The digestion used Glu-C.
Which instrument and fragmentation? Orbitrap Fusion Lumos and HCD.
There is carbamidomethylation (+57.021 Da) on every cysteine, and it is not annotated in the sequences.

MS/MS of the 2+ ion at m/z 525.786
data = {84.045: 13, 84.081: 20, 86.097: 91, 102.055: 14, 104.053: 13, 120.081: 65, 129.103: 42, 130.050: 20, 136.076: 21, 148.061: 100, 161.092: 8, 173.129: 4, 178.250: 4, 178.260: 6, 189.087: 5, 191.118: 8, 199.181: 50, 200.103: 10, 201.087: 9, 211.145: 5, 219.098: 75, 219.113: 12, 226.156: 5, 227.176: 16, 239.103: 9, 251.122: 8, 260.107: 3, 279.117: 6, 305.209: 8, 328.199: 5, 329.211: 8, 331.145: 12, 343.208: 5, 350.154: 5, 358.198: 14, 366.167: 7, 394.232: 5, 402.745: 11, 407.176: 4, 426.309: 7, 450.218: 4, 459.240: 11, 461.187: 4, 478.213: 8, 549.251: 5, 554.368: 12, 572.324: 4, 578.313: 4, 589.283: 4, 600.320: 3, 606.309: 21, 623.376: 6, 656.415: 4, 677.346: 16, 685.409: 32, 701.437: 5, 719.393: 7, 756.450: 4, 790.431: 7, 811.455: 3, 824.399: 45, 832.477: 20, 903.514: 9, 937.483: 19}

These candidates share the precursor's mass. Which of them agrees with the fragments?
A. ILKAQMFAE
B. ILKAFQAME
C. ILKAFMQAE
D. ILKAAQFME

A. Ion types: b and y; matched: 12 for A, 7 for B, 8 for C and 6 for D.

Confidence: secure, 99%
Explained peaks: {"immonium E-H2O": 84.05, "immonium K-NH3": 84.08, "immonium L/I": 86.10, "immonium E": 102.06, "immonium M": 104.05, "immonium F": 120.08, "y(1)-H2O": 130.05, "y(1)": 148.06, "internal-FA-CO": 191.12, "a(2)": 199.18, "internal-AQ": 200.10, "y(2)-H2O": 201.09, "y(2)": 219.10, "internal-FA": 219.11, "b(2)": 227.18, "internal-MF-CO": 251.12, "internal-QM": 260.11, "internal-MF": 279.12, "internal-KAQ": 328.20, "internal-AQM": 331.15, "b(6)(2+)": 343.21, "internal-MFA": 350.15, "y(3)": 366.17, "internal-QMF": 407.18, "b(4)": 426.31, "internal-KAQM": 459.24, "internal-AQMF": 478.21, "b(5)": 554.37, "b(6)": 685.41, "y(7)": 824.40, "b(7)": 832.48, "b(8)": 903.51, "y(8)": 937.48}